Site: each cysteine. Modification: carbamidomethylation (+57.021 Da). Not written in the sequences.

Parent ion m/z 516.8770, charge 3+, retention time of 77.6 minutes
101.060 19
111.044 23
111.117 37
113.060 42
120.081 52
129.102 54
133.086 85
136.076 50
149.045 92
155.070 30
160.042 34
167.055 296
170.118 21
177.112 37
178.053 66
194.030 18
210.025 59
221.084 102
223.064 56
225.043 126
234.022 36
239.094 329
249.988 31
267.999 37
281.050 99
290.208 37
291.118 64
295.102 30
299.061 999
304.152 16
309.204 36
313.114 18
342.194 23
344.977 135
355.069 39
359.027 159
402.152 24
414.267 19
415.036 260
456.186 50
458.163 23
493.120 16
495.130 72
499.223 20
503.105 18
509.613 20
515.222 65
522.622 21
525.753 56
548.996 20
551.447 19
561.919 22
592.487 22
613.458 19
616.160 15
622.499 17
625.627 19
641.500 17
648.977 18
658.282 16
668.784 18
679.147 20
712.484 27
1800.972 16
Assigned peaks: y2 +DS (221.084), y4-H2O (402.152)
Proposed peptide: [Acetyl]-M[Oxidation]AESAESGGPPGAQDS
Conf.: uncertain
Alternative assignments: DPDDEGEGEDGLSIT (outside chance); [Acetyl]-MAESAESGGPP[Oxidation]GAQDS (outside chance)
Observed mass: 1547.609 Da

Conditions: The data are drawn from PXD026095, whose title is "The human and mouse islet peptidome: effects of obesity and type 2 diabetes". Organisms in this study: Homo sapiens and Mus musculus. Data were acquired on peptides that had not been treated with a protease. Instrument and fragmentation method: Q Exactive, HCD.